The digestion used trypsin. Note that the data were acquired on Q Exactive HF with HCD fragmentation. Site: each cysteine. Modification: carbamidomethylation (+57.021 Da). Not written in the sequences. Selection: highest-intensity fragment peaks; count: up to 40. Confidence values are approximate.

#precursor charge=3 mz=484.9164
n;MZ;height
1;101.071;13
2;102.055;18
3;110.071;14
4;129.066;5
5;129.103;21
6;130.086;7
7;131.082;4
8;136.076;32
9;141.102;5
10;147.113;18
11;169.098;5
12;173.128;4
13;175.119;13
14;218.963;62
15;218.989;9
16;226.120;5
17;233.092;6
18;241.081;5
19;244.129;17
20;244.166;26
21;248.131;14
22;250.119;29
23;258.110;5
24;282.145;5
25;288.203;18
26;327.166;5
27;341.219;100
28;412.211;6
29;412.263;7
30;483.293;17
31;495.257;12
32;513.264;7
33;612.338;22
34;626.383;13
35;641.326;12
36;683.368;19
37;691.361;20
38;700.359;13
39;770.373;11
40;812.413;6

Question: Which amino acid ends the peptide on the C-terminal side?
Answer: Lysine [K].

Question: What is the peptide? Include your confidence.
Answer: KDPATQEAEAAPPK
Confidence: confident

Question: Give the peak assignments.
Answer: y3 (341.219) | y2 (244.166) | y6 (612.338) | y1-H2O (129.103) | y7 (683.368) | y1 (147.113) | immonium E (102.055) | y5 (483.293) | b2 (244.129) | b5-H2O^2 (248.131) | immonium Q (101.071) | b6 (641.326) | b5-H2O (495.257) | b7 (770.373) | y1-NH3 (130.086) | y4 (412.263) | b5 (513.264) | y8 (812.413) | int PA-CO (141.102) | int QE (258.110) | int PA (169.098) | b2-H2O (226.120)

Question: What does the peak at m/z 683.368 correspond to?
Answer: mz=683.368; ion=y7; description=the last 7 residues (AEAAPPK), charge 1+

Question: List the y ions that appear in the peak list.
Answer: y1, y2, y3, y4, y5, y6, y7 and y8.

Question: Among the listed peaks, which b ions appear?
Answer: b2, b5, b6 and b7.

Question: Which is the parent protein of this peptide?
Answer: LP03547p (Srlp, Q9VG69), residues 34 to 47.